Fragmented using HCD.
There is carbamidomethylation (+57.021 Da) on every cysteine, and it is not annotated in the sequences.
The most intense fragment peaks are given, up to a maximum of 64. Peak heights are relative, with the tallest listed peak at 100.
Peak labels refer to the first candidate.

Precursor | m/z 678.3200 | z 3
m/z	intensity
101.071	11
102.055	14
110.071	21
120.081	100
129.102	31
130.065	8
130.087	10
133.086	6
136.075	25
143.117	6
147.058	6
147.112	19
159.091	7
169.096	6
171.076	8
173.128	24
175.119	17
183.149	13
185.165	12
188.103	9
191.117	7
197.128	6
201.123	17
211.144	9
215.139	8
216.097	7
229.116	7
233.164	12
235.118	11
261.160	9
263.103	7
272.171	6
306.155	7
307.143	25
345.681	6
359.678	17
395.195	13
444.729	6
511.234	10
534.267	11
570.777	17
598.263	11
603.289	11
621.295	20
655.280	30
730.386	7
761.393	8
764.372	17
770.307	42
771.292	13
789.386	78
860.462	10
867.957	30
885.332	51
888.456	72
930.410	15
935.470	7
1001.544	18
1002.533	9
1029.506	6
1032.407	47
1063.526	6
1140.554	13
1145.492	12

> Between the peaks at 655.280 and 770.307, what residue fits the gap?
Gap of 115.027 observed, consistent with residue mass 115.027 for asparagine (N) with deamidation.

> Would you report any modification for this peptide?
Yes. Reportable: deamidation on N13.

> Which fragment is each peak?
120.081 immonium F, 789.386 b8, 888.456 b9, 885.332 y8, 1032.407 y9, 770.307 y7, 129.102 y1-H2O, 655.280 y6, 307.143 y2, 110.071 immonium H, 621.295 b6, 147.112 y1, 1001.544 b10, 359.678 b7(2+), 201.123 int. LD-CO, 395.195 b8(2+), 1145.492 y10, 233.164 int. IF-CO, 598.263 y5, 235.118 b2, 534.267 b5, 603.289 b6-H2O, 130.087 y1-NH3, 511.234 y4, 860.462 a9, 261.160 int. IF, 761.393 a8, 229.116 int. LD, 306.155 b3, 263.103 int. FD, 444.729 b9(2+), 169.096 int. PA

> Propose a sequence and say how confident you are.
PHALDSPAVIFDN[Deamidated]GSGFCK
ID confidence: very high, 99%
Other contenders: nothing close

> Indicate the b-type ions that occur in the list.
b2, b3, b5, b6, b7, b8, b9 and b10.